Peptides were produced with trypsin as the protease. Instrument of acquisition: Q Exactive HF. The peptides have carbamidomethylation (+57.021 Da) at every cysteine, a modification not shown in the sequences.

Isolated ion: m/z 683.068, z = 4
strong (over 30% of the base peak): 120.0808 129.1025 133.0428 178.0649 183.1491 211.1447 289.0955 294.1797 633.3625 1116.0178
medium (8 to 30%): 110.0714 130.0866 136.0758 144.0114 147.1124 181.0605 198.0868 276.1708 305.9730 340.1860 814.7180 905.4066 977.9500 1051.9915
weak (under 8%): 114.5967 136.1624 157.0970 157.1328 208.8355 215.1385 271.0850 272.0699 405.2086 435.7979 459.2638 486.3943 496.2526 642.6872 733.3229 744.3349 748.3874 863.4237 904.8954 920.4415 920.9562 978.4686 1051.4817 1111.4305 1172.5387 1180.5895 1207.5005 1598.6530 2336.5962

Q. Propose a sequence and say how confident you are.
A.
- CQPIEFDATGNRDYAKDDPLEFK [very high]

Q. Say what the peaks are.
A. immonium F 120.0808, y1-H2O 129.1025, y1-NH3 130.0866, a1 133.0428, immonium Y 136.0758, y1 147.1124, internal-PI-CO 183.1491, internal-PI 211.1447, b2-H2O 271.0850, b2-NH3 272.0699, y2-H2O 276.1708, b2 289.0955, y2 294.1797, internal-PIE 340.1860, y3-H2O 405.2086, y8++ 496.2526, y5 633.3625, y19+++ 744.3349, y6 748.3874, y7 863.4237, y16++ 920.4415, y17++ 977.9500, y18++ 1051.4817, y18++ iso1 1051.9915, y19++ 1116.0178, y20++ 1172.5387

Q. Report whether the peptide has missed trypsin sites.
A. No cut occurred after R12 and K16, so the count is 2.

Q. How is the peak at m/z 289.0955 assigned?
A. Assignment for m/z 289.0955: b2, i.e. the first 2 residues (CQ), charge 1+.

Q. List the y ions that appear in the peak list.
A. y1, y2, y5, y6, y7, y8, y16, y17, y18, y19 and y20.